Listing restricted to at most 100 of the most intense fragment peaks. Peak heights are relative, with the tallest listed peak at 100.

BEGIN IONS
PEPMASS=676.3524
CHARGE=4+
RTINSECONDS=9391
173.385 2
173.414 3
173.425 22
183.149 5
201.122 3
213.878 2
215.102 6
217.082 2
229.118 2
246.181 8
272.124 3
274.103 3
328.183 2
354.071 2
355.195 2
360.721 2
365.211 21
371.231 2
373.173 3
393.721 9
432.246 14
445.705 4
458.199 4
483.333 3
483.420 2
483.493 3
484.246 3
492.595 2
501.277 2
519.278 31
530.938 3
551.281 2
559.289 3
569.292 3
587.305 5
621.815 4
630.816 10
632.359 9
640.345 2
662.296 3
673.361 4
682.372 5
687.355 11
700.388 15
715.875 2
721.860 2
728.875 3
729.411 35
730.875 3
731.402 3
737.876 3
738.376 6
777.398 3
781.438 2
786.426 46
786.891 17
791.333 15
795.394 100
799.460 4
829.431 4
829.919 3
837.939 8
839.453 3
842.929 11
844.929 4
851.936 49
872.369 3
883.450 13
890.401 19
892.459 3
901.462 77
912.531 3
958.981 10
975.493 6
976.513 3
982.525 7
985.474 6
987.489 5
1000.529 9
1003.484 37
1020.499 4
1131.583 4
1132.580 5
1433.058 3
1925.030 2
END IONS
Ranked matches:
  EGRDFGEVIKEITDIVDGPISGEVK, 99%
Mods: none; Formula: C118H192N30O42; Theoretical neutral mass: 2701.3810 Da; Intensity explained: 78%; From protein: Probable transaldolase (tal, C0CUV8); Species: [Clostridium] asparagiforme; Neutral mass: 2701.380 Da; Order taken from the database: E1-G2, R3-D4, F5-G6, G22-E23, V24-K25
Fragment assignments:
246.18: y2
432.25: y4
519.28: y5
632.36: y6
729.41: y7
365.21: y7++
786.43: y8
393.72: y8++
901.46: y9
1000.53: y10
839.45: y23+++
458.20: b4
662.30: b6
791.33: b7
890.40: b8
445.71: b8++
1003.48: b9
1131.58: b10
630.82: b11++
687.36: b12++
737.88: b13++
795.39: b14++
851.94: b15++
958.98: b17++
987.49: b18++
883.45: y9-H2O
982.53: y10-H2O
777.40: y15-H2O++
985.47: b9-H2O
621.82: b11-H2O++
728.88: b13-H2O++
842.93: b15-H2O++
892.46: b16-H2O++
975.49: a9
201.12: int. IS
215.10: int. VD
217.08: int. TD
229.12: int. EV
272.12: int. VDG
274.10: int. SGE
355.20: int. GPIS
371.23: int. IKE
373.17: int. SGEV
1132.58: b10 iso1

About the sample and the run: Sample details: material: cell lysate; treatment: vehicle (DMSO); time: 4 h. The protein sample was treated with trypsin for digestion. Data were collected on Orbitrap Fusion.